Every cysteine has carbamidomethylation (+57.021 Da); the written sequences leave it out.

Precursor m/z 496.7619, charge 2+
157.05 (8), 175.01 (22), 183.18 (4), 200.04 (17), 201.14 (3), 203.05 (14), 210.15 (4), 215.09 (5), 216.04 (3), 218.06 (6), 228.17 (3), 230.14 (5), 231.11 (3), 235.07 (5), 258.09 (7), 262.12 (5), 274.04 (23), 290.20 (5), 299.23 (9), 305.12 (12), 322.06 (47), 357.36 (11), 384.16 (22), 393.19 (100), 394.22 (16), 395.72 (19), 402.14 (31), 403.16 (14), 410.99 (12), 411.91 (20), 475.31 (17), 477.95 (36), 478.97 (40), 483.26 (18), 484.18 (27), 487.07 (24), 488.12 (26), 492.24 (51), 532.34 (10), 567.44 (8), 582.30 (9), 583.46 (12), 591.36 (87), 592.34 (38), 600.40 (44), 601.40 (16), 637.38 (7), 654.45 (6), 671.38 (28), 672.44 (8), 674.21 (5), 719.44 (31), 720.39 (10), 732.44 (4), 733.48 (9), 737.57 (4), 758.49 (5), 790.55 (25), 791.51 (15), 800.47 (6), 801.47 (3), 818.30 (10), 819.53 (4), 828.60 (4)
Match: SDAQVVAFR
Posterior probability: 99%
Modified residues: none
Elemental formula: C43H69N13O14
Calculated mass: 991.5087 Da
Precursor mass error: +0.6 ppm
Matched intensity: 67%
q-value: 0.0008
Neutral mass: 991.509 Da
Fragment assignments: 157.05 y1-H2O; 175.01 a2 or y1; 203.05 b2; 274.04 b3; 305.12 y2-NH3; 322.06 y2; 384.16 b4-H2O; 393.19 y3; 394.22 y3 13C; 395.72 y7++; 402.14 b4; 483.26 b5-H2O; 484.18 b5-NH3; 492.24 y4; 582.30 b6-H2O; 591.36 y5; 592.34 y5 13C; 600.40 b6; 601.40 b6 13C; 671.38 b7; 672.44 b7 13C; 719.44 y6; 720.39 y6 13C; 790.55 y7; 791.51 y7 13C; 800.47 b8-H2O; 818.30 b8

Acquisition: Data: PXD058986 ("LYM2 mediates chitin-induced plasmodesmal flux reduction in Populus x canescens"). The biological source of the sample is Populus tremula x Populus alba. Sample details: strain: INRA 717-1B4; material: leaf; extract: chitin bead affinity pull-down, SDS-PAGE gel slice in-gel tryptic digest. The sample was digested using trypsin. What were the spectra measured on? LTQ Orbitrap Velos. Low-resolution MS/MS; allow 0.5 m/z on fragment masses.